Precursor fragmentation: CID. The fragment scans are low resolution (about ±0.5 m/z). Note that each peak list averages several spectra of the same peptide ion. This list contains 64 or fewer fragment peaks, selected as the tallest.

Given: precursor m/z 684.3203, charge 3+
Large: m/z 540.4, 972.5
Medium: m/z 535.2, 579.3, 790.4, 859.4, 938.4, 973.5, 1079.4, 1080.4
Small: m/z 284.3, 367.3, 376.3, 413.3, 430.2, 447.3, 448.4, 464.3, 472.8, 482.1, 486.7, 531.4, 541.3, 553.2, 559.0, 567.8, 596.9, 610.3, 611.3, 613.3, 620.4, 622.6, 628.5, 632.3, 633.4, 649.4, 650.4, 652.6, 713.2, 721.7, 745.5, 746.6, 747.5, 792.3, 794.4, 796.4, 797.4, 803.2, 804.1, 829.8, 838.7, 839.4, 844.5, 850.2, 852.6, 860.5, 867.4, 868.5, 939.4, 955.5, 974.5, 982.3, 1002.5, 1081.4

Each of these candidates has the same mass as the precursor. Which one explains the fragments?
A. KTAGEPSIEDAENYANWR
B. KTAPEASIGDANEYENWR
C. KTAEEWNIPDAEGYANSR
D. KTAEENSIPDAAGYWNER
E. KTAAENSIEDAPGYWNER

The peptide is KTAEEWNIPDAEGYANSR (C).

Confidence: 0.99
Peak annotations: 376.3 -> y3, 447.3 -> y4, 610.3 -> y5, 796.4 -> y7, 867.4 -> y8, 1079.4 -> y10, 540.4 -> y10++, 596.9 -> y11++, 745.5 -> b6, 859.4 -> b7, 972.5 -> b8, 535.2 -> b9++, 628.5 -> b11++, 803.2 -> b14++, 649.4 -> y6-H2O, 955.5 -> b8-NH3, 611.3 -> y5 M+1, 797.4 -> y7 M+1, 860.5 -> b7 M+1, 868.5 -> y8 M+1, 973.5 -> b8 M+1, 1080.4 -> y10 M+1